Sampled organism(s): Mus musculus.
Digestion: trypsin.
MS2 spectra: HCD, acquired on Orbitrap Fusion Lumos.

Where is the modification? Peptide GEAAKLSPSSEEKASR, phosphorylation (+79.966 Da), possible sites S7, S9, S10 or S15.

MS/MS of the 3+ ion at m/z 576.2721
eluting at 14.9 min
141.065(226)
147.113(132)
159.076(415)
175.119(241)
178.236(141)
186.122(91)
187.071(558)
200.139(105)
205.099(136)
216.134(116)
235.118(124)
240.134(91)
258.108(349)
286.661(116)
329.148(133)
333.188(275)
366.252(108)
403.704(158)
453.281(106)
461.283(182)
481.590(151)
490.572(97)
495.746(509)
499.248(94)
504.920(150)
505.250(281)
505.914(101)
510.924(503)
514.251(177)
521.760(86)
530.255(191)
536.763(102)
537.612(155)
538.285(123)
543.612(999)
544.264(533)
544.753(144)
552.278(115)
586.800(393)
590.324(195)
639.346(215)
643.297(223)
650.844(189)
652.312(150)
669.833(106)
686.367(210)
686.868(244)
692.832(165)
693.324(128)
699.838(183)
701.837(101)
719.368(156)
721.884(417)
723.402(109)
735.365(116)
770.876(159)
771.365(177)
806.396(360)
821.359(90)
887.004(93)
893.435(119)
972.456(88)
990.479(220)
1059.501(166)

For y9++ at 495.746, y8+ at 893.435 and y9+ at 990.479, S7 gives a match and placement on S9 gives none. ion(s): y9++ at 495.746, y7+ at 806.396 and y9+ at 990.479 | fits: S7 | does not fit: S10. y3+ at 333.188, y9++ at 495.746 and y7+ at 806.396 can be matched with the modification on S7, but not with it on S15. The modification is placed on S7, which gives GEAAKLS[Phospho]PSSEEKASR.

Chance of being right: 0.99
Peaks accounted for:
precursor-H3PO4+++ 543.612
b2+ 187.071
y9++ 495.746
y14-H3PO4++ 721.884
a2+ 159.076
y11-H3PO4++ 586.800
y7+ 806.396
b3+ 258.108
y3+ 333.188
y13-H3PO4++ 13C 686.868
y1+ 175.119
y9+ 990.479
b7-H3PO4+ 639.346
y13-H3PO4++ 686.367
y5+ 590.324
y10-H3PO4++ 530.255
y12-H3PO4++ 650.844
y12++ 699.838
y4+ 461.283
y14+++ 514.251
y10-H3PO4+ 1059.501
y14++ 770.876
y7++ 403.704
y6+ 719.368
b4+ 329.148
y8+ 893.435
y5-H2O++ 286.661
internal AK 200.139
y13+++ 490.572